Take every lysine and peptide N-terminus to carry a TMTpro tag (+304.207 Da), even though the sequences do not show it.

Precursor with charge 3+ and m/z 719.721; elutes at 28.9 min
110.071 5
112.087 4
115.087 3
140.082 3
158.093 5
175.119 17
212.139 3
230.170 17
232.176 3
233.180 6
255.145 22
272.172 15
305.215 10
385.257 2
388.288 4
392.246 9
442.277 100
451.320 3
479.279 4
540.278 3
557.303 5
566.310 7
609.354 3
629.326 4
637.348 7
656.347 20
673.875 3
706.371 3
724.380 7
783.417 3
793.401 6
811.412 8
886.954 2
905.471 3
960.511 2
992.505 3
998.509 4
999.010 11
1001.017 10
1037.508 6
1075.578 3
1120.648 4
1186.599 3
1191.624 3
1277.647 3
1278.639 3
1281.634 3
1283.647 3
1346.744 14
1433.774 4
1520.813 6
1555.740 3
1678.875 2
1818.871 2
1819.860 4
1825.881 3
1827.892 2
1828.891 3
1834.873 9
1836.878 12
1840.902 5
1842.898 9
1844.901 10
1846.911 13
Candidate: SSSASSPEMKDGLPR (0.99)
Elemental formula: C78[13C]14H155N21[15N]4O31S | From protein: Serine/arginine repetitive matrix protein 2 (SRRM2, Q9UQ35) | Protein positions: 1419-1433 | Species: Homo sapiens | Measured neutral mass: 2156.141 Da
Annotation:
- 112.087: R-NH3 immonium
- 158.093: y1-NH3
- 175.119: y1
- 255.145: y2-NH3
- 272.172: y2
- 305.215: whole tag
- 385.257: y3
- 392.246: b1
- 442.277: y4
- 479.279: b2
- 540.278: y5-NH3
- 557.303: y5
- 566.310: b3
- 609.354: a4
- 637.348: b4
- 673.875: y9²⁺
- 706.371: b5-H2O
- 724.380: b5
- 783.417: a6
- 793.401: b6-H2O
- 811.412: b6
- 886.954: b12²⁺
- 905.471: int. PEMKD
- 1037.508: b8
- 1120.648: y7
- 1346.744: y9
- 1433.774: y10
- 1520.813: y11
- 1678.875: y13

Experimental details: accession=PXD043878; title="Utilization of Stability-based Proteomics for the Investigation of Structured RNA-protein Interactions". Organism of origin: Homo sapiens. Conditions of this sample: strain: LNCaP; material: nuclear lysate. The peptides come from proteins digested with trypsin. The mass spectrometer used was Orbitrap Exploris 480, with HCD as the fragmentation method.